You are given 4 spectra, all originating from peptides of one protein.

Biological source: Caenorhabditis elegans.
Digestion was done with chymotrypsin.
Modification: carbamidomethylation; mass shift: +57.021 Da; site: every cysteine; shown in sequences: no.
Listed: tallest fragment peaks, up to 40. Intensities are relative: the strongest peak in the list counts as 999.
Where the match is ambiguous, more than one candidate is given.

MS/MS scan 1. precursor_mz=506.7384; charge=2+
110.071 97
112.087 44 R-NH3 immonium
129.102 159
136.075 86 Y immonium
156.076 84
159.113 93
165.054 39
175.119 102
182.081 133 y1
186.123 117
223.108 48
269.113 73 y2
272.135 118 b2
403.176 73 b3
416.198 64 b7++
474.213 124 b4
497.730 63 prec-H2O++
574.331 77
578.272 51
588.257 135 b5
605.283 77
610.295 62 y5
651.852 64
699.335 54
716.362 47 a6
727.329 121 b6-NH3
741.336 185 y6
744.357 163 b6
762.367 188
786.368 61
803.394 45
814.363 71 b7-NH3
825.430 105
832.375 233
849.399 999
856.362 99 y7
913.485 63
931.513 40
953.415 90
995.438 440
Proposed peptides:
* RDMANRSY | 0.90

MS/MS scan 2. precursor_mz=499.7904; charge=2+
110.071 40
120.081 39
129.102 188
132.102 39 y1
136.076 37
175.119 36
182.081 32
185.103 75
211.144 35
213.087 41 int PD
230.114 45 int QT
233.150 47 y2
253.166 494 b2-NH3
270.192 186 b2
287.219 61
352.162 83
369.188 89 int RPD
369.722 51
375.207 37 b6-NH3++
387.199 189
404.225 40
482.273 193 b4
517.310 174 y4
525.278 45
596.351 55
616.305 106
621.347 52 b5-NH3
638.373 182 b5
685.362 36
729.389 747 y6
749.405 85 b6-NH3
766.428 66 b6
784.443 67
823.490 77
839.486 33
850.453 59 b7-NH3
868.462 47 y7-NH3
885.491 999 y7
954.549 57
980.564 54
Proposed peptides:
* IRPDRQTL | 0.99

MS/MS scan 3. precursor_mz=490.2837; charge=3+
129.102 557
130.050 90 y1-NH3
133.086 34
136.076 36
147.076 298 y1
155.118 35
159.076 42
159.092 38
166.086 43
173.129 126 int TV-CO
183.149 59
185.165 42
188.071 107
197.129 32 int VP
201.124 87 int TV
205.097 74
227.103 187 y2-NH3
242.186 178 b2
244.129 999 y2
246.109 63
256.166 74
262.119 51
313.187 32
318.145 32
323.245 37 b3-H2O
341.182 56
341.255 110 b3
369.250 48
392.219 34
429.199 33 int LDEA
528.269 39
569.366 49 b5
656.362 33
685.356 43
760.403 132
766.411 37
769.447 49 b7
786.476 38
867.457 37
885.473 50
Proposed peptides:
* LKVLDEAKQTVPQ | 0.99

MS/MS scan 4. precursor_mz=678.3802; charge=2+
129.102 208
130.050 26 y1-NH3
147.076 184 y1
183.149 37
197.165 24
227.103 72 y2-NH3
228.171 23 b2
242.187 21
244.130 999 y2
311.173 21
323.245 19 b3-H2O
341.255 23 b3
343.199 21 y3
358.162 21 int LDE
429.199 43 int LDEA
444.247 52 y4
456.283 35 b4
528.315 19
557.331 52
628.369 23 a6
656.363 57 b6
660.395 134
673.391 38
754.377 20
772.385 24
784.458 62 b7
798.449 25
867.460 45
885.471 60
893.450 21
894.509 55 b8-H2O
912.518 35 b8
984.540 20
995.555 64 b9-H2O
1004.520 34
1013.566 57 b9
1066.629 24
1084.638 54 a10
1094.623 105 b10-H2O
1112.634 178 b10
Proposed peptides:
* KVLDEAKQTVPQ | 0.99

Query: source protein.
RNA helicase (ddx-17, Q9XUW5).

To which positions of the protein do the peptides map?
IRPDRQTL (304-311), LKVLDEAKQTVPQ (492-504), KVLDEAKQTVPQ (493-504), RDMANRSY (507-514).

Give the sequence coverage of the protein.
The peptides include 29 of the 561 residues of the protein (5%).